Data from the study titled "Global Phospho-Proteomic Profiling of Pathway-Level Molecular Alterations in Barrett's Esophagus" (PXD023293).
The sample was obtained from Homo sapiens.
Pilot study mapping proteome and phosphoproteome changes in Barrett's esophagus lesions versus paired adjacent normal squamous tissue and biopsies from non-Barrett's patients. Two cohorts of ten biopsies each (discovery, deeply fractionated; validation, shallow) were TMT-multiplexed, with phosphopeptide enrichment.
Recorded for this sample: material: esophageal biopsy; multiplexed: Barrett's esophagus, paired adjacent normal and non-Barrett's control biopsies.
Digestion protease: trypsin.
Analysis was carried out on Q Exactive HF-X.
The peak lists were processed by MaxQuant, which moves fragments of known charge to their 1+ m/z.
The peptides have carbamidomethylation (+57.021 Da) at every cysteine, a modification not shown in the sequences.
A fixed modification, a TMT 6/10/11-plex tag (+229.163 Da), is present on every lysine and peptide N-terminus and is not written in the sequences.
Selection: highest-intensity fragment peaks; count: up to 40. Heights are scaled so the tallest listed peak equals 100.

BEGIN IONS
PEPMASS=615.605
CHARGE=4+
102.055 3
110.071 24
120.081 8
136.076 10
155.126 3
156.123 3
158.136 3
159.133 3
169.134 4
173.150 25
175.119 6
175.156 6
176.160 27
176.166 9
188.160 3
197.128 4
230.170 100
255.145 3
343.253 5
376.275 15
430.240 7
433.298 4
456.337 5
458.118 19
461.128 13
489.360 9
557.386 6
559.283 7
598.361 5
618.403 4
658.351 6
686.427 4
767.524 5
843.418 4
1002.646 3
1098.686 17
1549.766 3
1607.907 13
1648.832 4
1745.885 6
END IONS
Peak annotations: 102.055 is imm E, 120.081 is imm F, 136.076 is imm Y, 230.170 is intact tag, 343.253 is b1, 376.275 is y1, 456.337 is b2, 489.360 is y2, 557.386 is b3, 618.403 is y3, 686.427 is b4, 1607.907 is b10
Best match: LLTEFNKSTDAYELK
How sure: 0.99
Backbone bonds with an ion: 8 of 14; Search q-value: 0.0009; Neutral mass: 2458.391 Da; Order not shown by the fragments: F5-D10, A11-Y12